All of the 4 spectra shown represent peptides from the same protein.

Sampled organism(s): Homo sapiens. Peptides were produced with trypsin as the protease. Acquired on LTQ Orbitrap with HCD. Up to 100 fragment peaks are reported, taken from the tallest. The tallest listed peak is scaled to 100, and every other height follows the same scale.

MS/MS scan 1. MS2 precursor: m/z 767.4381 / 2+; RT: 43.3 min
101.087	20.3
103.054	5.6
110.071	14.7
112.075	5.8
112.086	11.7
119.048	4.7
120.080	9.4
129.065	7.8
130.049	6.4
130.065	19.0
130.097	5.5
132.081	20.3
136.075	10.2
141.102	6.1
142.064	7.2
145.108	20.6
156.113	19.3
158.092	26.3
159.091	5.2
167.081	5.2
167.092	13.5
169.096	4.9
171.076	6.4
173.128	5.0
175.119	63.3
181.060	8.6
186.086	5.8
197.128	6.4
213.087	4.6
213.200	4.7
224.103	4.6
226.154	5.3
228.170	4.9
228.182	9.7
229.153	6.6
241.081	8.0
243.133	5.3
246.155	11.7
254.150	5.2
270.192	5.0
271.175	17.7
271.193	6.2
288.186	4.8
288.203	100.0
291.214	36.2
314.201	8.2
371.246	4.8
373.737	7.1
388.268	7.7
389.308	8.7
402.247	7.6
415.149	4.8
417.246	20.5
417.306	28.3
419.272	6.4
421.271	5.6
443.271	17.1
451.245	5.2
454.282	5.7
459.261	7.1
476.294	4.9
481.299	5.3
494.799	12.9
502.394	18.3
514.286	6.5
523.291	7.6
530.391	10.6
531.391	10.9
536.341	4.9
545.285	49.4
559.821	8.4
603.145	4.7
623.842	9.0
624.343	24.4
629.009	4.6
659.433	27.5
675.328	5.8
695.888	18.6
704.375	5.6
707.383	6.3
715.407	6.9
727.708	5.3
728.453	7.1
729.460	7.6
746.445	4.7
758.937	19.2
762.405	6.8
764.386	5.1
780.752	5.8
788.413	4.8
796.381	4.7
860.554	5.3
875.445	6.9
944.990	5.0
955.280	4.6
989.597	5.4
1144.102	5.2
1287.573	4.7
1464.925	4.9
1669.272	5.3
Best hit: (+144.10)-K(+144.10)IESLEEEIR [firm, 99%]
Ion assignments: 175.119: y1; 288.203: y2; 417.246: y3; 675.328: y5; 788.413: y6; 875.445: y7; 417.306: b1; 530.391: b2; 659.433: b3; 494.799: b6^2; 623.842: b8^2; 158.092: y1-NH3; 270.192: y2-H2O; 271.175: y2-NH3; 728.453: b4-H2O; 421.271: b5-H2O^2; 389.308: a1; 502.394: a2; 112.086: immonium R-NH3; 145.108: intact tag

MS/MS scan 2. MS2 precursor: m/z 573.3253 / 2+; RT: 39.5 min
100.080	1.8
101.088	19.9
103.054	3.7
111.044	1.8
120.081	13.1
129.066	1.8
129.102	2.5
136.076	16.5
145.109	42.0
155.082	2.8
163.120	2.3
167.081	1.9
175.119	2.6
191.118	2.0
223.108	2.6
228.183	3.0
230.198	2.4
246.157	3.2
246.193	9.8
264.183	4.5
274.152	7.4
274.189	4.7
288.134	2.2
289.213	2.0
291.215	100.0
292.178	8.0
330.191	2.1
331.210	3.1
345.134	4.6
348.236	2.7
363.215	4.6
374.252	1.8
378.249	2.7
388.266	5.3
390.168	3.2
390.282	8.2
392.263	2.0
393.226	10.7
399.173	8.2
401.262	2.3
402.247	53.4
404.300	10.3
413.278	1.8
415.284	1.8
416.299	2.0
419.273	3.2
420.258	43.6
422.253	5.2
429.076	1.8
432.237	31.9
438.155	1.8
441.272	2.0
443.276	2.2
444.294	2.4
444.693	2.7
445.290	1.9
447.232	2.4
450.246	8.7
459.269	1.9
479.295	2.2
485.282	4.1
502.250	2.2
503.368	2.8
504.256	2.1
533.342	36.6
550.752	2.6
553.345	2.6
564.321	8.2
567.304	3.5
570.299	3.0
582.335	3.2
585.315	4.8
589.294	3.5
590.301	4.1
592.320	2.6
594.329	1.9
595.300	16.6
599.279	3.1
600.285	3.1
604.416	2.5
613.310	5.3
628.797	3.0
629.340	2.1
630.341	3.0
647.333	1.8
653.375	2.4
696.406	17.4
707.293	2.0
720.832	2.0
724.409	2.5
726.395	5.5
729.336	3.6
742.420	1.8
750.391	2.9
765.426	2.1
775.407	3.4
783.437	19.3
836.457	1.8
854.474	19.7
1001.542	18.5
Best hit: (+144.10)-FASYIEK(+144.10) [firm, 99%]
Ion assignments: 291.215: y1; 420.258: y2; 533.342: y3; 696.406: y4; 783.437: y5; 854.474: y6; 292.178: b1; 363.215: b2; 450.246: b3; 613.310: b4; 726.395: b5; 274.189: y1-NH3; 402.247: y2-H2O; 765.426: y5-H2O; 836.457: y6-H2O; 432.237: b3-H2O; 595.300: b4-H2O; 264.183: a1; 422.253: a3; 585.315: a4; 564.321: precursor-H2O^2; 120.081: immonium F; 136.076: immonium Y; 145.109: intact tag

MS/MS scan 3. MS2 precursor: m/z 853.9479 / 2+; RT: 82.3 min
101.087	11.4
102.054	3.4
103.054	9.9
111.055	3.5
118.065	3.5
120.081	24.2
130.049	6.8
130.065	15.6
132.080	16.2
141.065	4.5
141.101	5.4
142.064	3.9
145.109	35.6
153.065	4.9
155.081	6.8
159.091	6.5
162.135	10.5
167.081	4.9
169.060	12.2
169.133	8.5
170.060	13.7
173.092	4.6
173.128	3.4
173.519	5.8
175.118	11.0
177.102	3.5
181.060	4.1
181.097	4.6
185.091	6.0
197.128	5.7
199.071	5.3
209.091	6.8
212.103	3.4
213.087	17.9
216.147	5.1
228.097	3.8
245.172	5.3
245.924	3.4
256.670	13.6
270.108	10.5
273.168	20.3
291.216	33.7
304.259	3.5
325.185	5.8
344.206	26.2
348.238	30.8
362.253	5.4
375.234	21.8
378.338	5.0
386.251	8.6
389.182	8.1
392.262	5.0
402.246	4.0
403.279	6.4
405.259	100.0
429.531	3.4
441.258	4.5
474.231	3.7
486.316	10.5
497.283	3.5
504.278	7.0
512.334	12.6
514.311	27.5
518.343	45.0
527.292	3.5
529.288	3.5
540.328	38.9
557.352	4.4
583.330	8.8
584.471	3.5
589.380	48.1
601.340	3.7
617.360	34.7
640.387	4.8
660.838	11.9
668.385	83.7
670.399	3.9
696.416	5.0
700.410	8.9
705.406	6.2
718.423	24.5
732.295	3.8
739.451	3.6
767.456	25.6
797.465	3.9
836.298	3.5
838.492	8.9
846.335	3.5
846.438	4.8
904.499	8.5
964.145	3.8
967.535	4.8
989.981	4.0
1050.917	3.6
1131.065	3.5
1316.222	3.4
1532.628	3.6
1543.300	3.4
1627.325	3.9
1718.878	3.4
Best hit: (+144.10)-QLQSLTC(+57.02)DLESLR [firm, 99%]
Ion assignments: 175.118: y1; 375.234: y3; 504.278: y4; 617.360: y5; 273.168: b1; 386.251: b2; 514.311: b3; 601.340: b4; 497.283: b3-NH3; 583.330: b4-H2O; 696.416: b5-H2O; 797.465: b6-H2O; 245.172: a1; 486.316: a3; 102.054: immonium E; 145.109: intact tag

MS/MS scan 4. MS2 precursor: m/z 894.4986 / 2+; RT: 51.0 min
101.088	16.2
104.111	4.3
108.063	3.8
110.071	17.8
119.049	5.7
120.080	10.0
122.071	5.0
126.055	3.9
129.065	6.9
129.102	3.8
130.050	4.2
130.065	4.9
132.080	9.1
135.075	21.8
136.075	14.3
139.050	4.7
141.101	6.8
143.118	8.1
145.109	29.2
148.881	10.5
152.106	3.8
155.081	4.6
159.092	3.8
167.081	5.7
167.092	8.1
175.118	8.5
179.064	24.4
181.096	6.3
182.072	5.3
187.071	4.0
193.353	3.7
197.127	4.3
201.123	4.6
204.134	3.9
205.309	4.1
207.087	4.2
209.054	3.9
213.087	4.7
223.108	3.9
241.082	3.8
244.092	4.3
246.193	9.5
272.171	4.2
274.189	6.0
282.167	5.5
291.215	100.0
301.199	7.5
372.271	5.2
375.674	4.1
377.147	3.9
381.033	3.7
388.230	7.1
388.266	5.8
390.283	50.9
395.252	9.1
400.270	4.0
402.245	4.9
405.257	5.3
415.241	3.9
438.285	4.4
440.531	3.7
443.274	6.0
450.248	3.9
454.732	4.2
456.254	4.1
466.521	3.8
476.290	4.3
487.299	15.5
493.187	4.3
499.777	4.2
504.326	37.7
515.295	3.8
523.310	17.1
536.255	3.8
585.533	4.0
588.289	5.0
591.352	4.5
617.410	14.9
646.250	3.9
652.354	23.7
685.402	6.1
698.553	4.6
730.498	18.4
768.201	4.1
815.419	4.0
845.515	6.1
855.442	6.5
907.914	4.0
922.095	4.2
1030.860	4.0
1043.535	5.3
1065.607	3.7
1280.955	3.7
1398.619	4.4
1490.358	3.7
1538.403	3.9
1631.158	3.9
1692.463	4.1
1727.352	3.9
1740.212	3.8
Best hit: (+144.10)-HLQEYQDLLNVK(+144.10) [firm, 99%]
Ion assignments: 291.215: y1; 390.283: y2; 504.326: y3; 617.410: y4; 730.498: y5; 845.515: y6; 487.299: y7^2; 282.167: b1; 395.252: b2; 523.310: b3; 652.354: b4; 815.419: b5; 274.189: y1-NH3; 372.271: y2-H2O; 244.092: internal-QD; 110.071: immonium H; 136.075: immonium Y; 145.109: intact tag

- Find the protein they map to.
  Glial fibrillary acidic protein (GFAP, P14136).

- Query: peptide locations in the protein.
  FASYIEK (80-86), KIESLEEEIR (189-198), QLQSLTCDLESLR (288-300), HLQEYQDLLNVK (345-356).

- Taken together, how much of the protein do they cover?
  That is 42 of 432 residues, so 10%.